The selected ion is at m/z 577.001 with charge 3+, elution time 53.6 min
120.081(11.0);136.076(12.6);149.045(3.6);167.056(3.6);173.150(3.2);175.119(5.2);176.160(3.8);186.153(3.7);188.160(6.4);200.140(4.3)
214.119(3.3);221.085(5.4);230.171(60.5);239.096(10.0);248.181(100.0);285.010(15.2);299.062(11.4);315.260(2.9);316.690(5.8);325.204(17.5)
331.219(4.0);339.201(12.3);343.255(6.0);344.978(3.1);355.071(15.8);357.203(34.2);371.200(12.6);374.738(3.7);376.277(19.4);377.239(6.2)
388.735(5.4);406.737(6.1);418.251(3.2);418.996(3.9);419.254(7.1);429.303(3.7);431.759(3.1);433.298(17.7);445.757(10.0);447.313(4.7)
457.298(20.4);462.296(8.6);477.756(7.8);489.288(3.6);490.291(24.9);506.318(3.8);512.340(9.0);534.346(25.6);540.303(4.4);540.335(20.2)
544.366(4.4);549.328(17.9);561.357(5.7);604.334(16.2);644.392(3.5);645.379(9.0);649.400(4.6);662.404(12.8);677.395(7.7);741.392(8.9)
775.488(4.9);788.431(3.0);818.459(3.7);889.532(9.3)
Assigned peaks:
mz,ion
230.171,cleaved tag
315.260,a(1)
343.255,b(1)
371.200,b(4) 2+
376.277,y(1)
429.303,a(2)
433.298,y(2)
457.298,b(2)
477.756,b(6) 2+
534.346,y(3)
540.335,b(3)-CH4SO
604.334,b(3)
644.392,y(4)-H2O
645.379,y(4)-NH3
662.404,y(4)
677.395,b(4)-CH4SO
741.392,b(4)
775.488,y(5)
889.532,y(6)
Top candidate: (tmt)-LNM(ox)HVNIQTGK(tmt), 99%
Modified residues: a TMT 6/10/11-plex tag on the N-terminus, oxidation on M3 and a TMT 6/10/11-plex tag on K11; Chemical formula: C69[13C]8H131N19[15N]2O21S; Calculated monoisotopic mass: 1727.9758 Da; Bond coverage: 10 of 10; Measured neutral mass: 1727.981 Da; Residues the ladder does not order: none

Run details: The sample was sourced from Mus musculus. Sample details: material: spinal cord, Triton X-100 insoluble fraction; extract: 0.5% Triton X-100 insoluble fraction. Enzymatic digestion was performed using trypsin. The peptides were measured on Orbitrap Fusion Lumos.